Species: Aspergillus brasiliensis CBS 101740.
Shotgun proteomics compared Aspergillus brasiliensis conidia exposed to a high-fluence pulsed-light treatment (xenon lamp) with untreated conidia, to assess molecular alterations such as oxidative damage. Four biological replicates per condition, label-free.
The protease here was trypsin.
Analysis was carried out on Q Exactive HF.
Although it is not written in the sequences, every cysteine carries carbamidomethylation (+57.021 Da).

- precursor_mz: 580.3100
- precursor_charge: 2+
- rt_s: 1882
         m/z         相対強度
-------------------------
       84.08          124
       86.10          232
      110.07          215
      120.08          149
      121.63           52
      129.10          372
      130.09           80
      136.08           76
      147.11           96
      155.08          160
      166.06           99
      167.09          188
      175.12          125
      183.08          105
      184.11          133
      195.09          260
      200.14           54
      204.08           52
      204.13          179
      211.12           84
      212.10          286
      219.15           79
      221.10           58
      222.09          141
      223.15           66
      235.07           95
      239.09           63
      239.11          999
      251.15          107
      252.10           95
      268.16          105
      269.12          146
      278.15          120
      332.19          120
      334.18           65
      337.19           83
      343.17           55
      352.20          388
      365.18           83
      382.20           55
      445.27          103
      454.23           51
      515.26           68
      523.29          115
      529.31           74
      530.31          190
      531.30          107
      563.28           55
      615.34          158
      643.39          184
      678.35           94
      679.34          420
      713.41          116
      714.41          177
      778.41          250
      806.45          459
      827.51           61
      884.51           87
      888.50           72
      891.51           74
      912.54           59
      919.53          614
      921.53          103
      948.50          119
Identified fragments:
147.11  y1 +K
204.13  y2 +G
332.19  y3 +Q
445.27  y4 +I
679.34  y6 +SM(ox)
778.41  y7 +V
523.29  y10 2+ +PGL
212.10  b2 +NP
269.12  b3 +G
382.20  b4 +L
129.10  y1-H2O
130.09  y1-NH3
615.34  y6-CH4SO
714.41  y7-CH4SO
884.51  y9-CH4SO
252.10  b3-NH3
365.18  b4-NH3
184.11  a2
268.16  internal PGL
84.08  imm(K-NH3)
86.10  imm(L/I)
Best hit: NPGLVSM(ox)IQGK, probability 0.99
Formula: C49H86N14O16S
Calculated monoisotopic mass: 1158.6067 Da
Mass error: -1.1 ppm
Share of listed intensity explained: 35%
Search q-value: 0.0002
From protein: Nucleosome assembly protein (ASPBRDRAFT_659363, A0A1L9UAT6)
Residues: 60-70
Organism: Aspergillus brasiliensis
Order not shown by the fragments: S6-M7